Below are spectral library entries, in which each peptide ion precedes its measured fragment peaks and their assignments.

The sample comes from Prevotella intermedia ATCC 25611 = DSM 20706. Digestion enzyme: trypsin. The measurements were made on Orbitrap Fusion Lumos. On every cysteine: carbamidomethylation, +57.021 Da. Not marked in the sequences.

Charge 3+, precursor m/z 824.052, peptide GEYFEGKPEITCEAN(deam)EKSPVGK
120.080 ... 1233 immonium F
129.102 ... 4658 y1-H2O
136.076 ... 10000 immonium Y
141.066 ... 772
147.113 ... 1076 y1
159.076 ... 2015 a2
186.124 ... 2456 y2-H2O
187.071 ... 2487 b2
204.134 ... 2979 y2
227.103 ... 1857 internal PE
262.085 ... 762 internal TC
277.118 ... 1152 internal FE
283.144 ... 2666 internal YF-CO
311.139 ... 1180 internal YF
334.140 ... 725 internal FEG
340.187 ... 1332 internal PEI
350.135 ... 3704 b3
363.711 ... 1349 y7-H2O++
400.256 ... 5054 y4
430.230 ... 944 y8++
487.288 ... 2610 y5
497.203 ... 1013 b4
610.285 ... 741 y11++
615.383 ... 1721 y6
726.416 ... 768 y7-H2O
744.426 ... 2825 y7
759.388 ... 1481
830.399 ... 2426 y15++
859.452 ... 3201 y8
922.954 ... 824 y17++
923.457 ... 1332 y17++ 13C
930.490 ... 2421 y9
987.477 ... 1180 y18++
1059.530 ... 927 y10
1061.017 ... 1272 y19++
1150.545 ... 1082 b10
1219.561 ... 1351 y11
1320.608 ... 2059 y12
1659.792 ... 1278 y15
1660.794 ... 1593 y15 13C
Match probability: 0.99

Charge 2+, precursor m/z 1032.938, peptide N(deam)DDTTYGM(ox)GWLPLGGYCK
136.076 ... 609 immonium Y
147.113 ... 450 y1
178.248 ... 1060
217.081 ... 261 internal DT
231.061 ... 536 b2
237.123 ... 309
240.098 ... 421
282.108 ... 385
300.119 ... 501
307.143 ... 1428 y2
314.099 ... 271
346.087 ... 381 b3
429.126 ... 468 b4-H2O
445.846 ... 273
447.136 ... 769 b4
459.321 ... 282
460.255 ... 703
470.206 ... 534 y3
488.250 ... 347 internal PLGGY
509.150 ... 288
512.162 ... 816
527.228 ... 809 y4
530.172 ... 989 b5-H2O
584.250 ... 2578 y5
666.292 ... 380
675.226 ... 428
693.231 ... 296 b6-H2O
697.333 ... 776 y6
703.375 ... 334
776.376 ... 386
779.447 ... 353
794.387 ... 10000 y7
907.471 ... 2356 y8
1093.544 ... 326 y9
1150.570 ... 1702 y10
1233.611 ... 511 y11-CH4SO
1290.631 ... 1171 y12-CH4SO
1354.629 ... 960 y12
1453.688 ... 637 y13-CH4SO
1517.693 ... 626 y13
Match probability: 0.98

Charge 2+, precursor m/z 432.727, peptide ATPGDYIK
74.060 ... 602 immonium T
83.060 ... 564
84.080 ... 1774 immonium K-NH3
86.096 ... 1096 immonium L/I
100.075 ... 5806
110.060 ... 845
110.071 ... 544
120.081 ... 450
127.086 ... 2469
129.102 ... 3657 y1-H2O
130.086 ... 2054 y1-NH3
136.076 ... 1022 immonium Y
145.091 ... 489
145.097 ... 7295 a2
147.113 ... 3730 y1
155.082 ... 493 b2-H2O
157.134 ... 359
159.113 ... 1982
173.092 ... 4707 b2
175.119 ... 588
187.107 ... 513
249.160 ... 611
260.197 ... 1301 y2
261.087 ... 354
270.108 ... 4827 internal PGD
336.119 ... 1722 internal GDY
346.685 ... 10000 y6++
402.202 ... 450
403.193 ... 1125
405.178 ... 4690
423.261 ... 1423 y3
500.251 ... 399
518.261 ... 2135
538.289 ... 629 y4
546.256 ... 2086 internal PGDYI
563.367 ... 338
595.309 ... 5229 y5
647.887 ... 356
678.394 ... 1841
692.362 ... 7271 y6
Match probability: 0.99